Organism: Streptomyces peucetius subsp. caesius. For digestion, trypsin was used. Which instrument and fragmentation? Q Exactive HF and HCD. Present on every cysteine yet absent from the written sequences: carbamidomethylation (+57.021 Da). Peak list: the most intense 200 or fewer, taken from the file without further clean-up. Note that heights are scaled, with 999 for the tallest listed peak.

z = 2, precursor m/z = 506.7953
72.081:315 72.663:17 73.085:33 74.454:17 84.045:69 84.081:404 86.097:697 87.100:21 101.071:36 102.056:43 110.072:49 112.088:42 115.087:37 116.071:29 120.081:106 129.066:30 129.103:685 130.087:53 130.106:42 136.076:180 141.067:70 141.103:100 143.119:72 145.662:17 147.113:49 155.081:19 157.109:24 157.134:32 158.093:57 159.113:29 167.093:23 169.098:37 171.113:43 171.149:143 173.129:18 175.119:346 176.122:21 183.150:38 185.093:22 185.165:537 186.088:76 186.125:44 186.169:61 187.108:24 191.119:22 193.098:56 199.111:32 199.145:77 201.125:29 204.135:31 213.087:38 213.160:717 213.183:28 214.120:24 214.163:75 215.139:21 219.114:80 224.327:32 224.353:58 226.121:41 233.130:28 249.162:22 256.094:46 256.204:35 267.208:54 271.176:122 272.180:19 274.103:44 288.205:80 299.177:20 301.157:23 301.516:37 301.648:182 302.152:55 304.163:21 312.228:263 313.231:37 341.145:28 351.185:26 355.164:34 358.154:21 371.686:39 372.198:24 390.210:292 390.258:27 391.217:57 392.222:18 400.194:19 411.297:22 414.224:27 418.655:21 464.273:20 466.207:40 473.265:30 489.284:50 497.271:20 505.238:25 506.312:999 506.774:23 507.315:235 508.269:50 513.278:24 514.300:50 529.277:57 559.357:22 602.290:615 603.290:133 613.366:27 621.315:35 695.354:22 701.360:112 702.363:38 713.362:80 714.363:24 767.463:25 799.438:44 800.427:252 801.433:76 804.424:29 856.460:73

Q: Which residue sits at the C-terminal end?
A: R, arginine.

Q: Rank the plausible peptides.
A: LVVVPDGASR
Conf.: confident

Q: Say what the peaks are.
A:
mz,ion
72.081,V immonium
73.085,V immonium iso1
86.097,L/I immonium
87.100,L/I immonium iso1
101.071,internal GA-CO
112.088,R-NH3 immonium
129.066,internal GA
157.109,y1-H2O
158.093,y1-NH3
171.149,internal VV-CO
175.119,y1
176.122,y1 iso1
185.093,internal PD-CO
185.165,a2
186.169,a2 iso1
199.145,internal VV
213.087,internal PD
213.160,b2
214.163,b2 iso1
301.648,y6^2
302.152,y6^2 iso1
312.228,b3
313.231,b3 iso1
341.145,internal PDGA
351.185,y7^2
372.198,y4-H2O
390.210,y4
391.217,y4 iso1
392.222,y4 iso2
411.297,b4
602.290,y6
603.290,y6 iso1
701.360,y7
702.363,y7 iso1
800.427,y8
801.433,y8 iso1

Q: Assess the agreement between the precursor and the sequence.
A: Computed m/z 506.7929, giving +4.7 ppm error.

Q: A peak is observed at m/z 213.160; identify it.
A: What appears at m/z 213.160 is b2, namely the first 2 residues (LV), charge 1+.